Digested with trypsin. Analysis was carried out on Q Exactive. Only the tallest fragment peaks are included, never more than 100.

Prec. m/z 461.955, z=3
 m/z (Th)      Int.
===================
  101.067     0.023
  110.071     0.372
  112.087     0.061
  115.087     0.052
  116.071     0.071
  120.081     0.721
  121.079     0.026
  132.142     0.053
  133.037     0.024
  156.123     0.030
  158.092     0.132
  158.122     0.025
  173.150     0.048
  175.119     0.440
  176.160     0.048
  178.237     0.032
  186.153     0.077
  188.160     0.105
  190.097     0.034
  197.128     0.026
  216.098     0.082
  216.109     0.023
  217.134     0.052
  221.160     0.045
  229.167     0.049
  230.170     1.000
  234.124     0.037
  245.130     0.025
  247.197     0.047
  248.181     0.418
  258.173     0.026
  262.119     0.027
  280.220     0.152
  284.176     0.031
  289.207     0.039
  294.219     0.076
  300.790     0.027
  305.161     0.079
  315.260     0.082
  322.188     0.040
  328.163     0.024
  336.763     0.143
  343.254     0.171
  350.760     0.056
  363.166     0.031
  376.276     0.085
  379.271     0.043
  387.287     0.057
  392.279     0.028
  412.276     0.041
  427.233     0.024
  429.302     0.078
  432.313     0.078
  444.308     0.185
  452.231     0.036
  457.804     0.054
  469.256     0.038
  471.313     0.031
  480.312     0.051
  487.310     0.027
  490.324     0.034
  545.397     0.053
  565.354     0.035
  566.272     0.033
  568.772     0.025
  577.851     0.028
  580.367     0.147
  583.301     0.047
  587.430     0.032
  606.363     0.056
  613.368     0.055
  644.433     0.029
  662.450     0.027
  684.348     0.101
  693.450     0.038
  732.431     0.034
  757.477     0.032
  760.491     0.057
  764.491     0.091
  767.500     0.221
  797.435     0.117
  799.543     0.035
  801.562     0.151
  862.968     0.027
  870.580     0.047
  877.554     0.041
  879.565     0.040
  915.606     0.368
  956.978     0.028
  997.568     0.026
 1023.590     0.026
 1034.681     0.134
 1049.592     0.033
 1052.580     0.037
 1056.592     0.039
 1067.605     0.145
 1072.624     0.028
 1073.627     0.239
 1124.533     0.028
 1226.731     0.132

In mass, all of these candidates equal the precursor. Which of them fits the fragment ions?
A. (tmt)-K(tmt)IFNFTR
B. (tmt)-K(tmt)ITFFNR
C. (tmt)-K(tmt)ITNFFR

Answer C: (tmt)-K(tmt)ITNFFR.

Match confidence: 0.99
Ion assignments: 112.087 (imm R-NH3), 120.081 (imm F), 158.092 (y1-NH3+), 175.119 (y1+), 230.170 (intact tag), 294.219 (b1++), 305.161 (y2-NH3+), 322.188 (y2+), 350.760 (b2++), 363.166 (internal TNF), 392.279 (b3-H2O++), 452.231 (y3-NH3+), 469.256 (y3+), 566.272 (y4-NH3+), 583.301 (y4+), 587.430 (b1+), 684.348 (y5+), 797.435 (y6+), 801.562 (b3+), 915.606 (b4+)